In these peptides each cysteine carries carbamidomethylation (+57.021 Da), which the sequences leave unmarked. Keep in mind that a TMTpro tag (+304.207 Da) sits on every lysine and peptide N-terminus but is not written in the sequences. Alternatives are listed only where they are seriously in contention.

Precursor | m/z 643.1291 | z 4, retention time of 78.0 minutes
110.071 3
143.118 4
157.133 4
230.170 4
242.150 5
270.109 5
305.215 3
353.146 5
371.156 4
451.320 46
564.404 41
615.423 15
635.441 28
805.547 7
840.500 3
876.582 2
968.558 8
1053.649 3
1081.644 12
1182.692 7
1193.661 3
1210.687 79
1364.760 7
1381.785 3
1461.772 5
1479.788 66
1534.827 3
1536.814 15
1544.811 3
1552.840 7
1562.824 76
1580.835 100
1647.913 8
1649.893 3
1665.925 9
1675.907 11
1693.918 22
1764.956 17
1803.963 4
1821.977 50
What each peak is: 451.320 [y1]; 564.404 [y2]; 635.441 [y3]; 805.547 [y5]; 876.582 [y6]; 840.500 [b4]; 968.558 [b5]; 1081.644 [b6]; 1210.687 [b7]; 1364.760 [b9]; 1479.788 [b10]; 1580.835 [b11]; 1693.918 [b12]; 1764.956 [b13]; 1821.977 [b14]; 1193.661 [b7-NH3]; 1461.772 [b10-H2O]; 1562.824 [b11-H2O]; 1675.907 [b12-H2O]; 1803.963 [b14-H2O]; 1053.649 [a6]; 1182.692 [a7]; 1552.840 [a11]; 1665.925 [a12]; 242.150 [internal QL]; 270.109 [internal PGD]; 371.156 [internal PGDT]; 110.071 [immonium H]; 305.215 [intact tag]
Proposed peptides:
  RLEHQLEPGDTLAGLALK	0.99
Explained intensity: 91%; Organism: Rattus norvegicus; Order not shown by the fragments: R1-H4, P8-G9

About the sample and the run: The specimen is from Rattus norvegicus. Sample details: material: hippocampus; time: young adult (8 weeks old at start); tmt mix: ethanol gavage and water gavage rats; fraction: 5. Proteins were proteolysed with trypsin. For these measurements the instrument was Q Exactive HF.